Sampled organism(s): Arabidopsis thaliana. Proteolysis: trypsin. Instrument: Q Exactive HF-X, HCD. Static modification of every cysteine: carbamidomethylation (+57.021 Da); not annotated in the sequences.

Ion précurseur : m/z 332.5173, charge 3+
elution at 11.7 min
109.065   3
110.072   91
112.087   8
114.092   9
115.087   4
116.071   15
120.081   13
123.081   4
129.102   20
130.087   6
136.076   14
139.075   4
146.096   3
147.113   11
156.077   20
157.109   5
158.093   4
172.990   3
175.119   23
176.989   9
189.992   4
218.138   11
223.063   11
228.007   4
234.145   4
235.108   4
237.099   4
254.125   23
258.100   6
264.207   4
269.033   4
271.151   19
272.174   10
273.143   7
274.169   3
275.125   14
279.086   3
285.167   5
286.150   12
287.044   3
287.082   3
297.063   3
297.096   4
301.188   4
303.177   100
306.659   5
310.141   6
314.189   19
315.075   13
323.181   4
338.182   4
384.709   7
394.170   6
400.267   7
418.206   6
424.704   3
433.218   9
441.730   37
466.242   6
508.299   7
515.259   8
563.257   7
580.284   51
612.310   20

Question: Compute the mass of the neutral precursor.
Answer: A neutral mass of 994.530 Da follows from (m/z − 1.00728) × 3.

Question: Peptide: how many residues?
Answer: It has 8 residues.

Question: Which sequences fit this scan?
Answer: LNRPPDQR, 99%

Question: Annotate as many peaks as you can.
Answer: 303.177 (y2); 441.730 (y7++); 175.119 (y1); 612.310 (y5); 286.150 (y2-NH3); 433.218 (y7-NH3++); 515.259 (y4); 112.087 (Imm-R-NH3); 384.709 (y6++); 418.206 (y3); 466.242 (RPPD internal); 310.141 (PPD internal); 285.167 (y2-H2O); 157.109 (y1-H2O); 306.659 (y5++); 338.182 (b6-H2O++); 158.093 (y1-NH3)

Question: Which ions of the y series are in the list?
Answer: y1, y2, y3, y4, y5, y6 and y7.

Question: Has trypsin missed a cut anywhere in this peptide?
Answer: There are none.